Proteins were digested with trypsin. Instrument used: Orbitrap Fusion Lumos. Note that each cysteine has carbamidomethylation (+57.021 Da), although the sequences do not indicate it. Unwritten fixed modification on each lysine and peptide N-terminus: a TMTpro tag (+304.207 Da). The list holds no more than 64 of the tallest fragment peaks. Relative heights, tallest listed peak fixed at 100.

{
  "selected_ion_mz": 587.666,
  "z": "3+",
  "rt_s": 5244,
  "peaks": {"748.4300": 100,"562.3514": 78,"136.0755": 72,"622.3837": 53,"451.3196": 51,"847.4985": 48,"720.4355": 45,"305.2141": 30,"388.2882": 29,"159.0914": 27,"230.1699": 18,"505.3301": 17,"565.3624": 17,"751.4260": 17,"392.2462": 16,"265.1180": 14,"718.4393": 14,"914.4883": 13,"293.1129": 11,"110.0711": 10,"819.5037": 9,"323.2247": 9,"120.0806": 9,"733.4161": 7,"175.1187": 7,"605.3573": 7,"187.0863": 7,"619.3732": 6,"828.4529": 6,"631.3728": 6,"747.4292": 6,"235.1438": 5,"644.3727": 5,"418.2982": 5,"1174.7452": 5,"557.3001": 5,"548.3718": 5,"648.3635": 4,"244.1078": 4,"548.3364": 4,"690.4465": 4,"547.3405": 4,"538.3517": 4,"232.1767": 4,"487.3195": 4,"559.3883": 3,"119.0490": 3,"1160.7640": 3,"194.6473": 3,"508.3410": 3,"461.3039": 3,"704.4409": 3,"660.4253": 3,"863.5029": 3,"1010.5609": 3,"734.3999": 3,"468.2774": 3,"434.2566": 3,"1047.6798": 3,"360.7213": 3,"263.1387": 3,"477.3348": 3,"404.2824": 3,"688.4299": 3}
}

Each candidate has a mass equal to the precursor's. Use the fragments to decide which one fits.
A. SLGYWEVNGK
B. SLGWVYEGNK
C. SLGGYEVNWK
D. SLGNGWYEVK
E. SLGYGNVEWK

Option B. Matched b and y fragment ions: 6 for A, 11 for B, 6 for C, 5 for D and 4 for E.

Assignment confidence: secure, 99%
Peak assignments: 748.4300 -> b4, 562.3514 -> b3, 136.0755 -> imm. Y, 622.3837 -> y3, 451.3196 -> y1, 847.4985 -> b5, 720.4355 -> a4, 305.2141 -> whole tag, 159.0914 -> imm. W, 505.3301 -> b2, 565.3624 -> y2, 751.4260 -> y4, 392.2462 -> b1, 265.1180 -> internal-YE-CO, 914.4883 -> y5, 293.1129 -> internal-YE, 819.5037 -> a5, 733.4161 -> y4-H2O, 605.3573 -> y3-NH3, 235.1438 -> internal-VY-CO, 244.1078 -> internal-GW, 548.3364 -> y2-NH3, 487.3195 -> b2-H2O, 1010.5609 -> b6, 734.3999 -> y4-NH3, 263.1387 -> internal-VY, 477.3348 -> a2